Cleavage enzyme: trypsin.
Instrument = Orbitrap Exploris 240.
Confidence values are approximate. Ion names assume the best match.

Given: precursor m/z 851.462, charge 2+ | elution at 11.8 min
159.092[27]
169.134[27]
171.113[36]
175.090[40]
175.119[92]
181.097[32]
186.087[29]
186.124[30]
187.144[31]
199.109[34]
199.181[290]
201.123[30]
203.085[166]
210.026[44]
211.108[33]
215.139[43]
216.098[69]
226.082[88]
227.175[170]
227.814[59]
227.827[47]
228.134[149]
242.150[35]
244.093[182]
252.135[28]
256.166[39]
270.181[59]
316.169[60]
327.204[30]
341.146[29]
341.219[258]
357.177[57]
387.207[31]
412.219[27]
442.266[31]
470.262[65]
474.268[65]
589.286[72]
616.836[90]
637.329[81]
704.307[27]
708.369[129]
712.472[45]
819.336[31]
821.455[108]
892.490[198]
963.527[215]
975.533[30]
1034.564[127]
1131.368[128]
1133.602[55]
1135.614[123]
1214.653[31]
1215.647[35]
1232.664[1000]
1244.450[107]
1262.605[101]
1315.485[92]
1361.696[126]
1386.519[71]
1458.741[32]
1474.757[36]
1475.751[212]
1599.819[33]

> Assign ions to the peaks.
{"171.11": "int. GL", "175.12": "y1", "181.10": "int. PT-H2O", "199.11": "int. PT", "199.18": "a2", "216.10": "int. NE-CO", "226.08": "int. NE-H2O", "227.18": "b2", "228.13": "int. IN", "244.09": "int. NE", "256.17": "int. AAL", "327.20": "int. AAAL", "341.15": "int. NEP", "341.22": "b3", "357.18": "int. INE", "412.22": "int. PTAAA", "442.27": "a4", "470.26": "b4", "474.27": "y4", "616.84": "y12++", "637.33": "y5", "708.37": "y6", "821.46": "y7", "892.49": "y8", "963.53": "y9", "1034.56": "y10", "1135.61": "y11", "1214.65": "y12-H2O", "1215.65": "y12-NH3", "1232.66": "y12", "1361.70": "y13", "1475.75": "y14"}

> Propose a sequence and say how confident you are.
IINEPTAAALAYGLER
How sure: 99%

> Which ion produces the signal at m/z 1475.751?
At m/z 1475.751 the ion is y14, which denotes the last 14 residues (NEPTAAALAYGLER), charge 1+.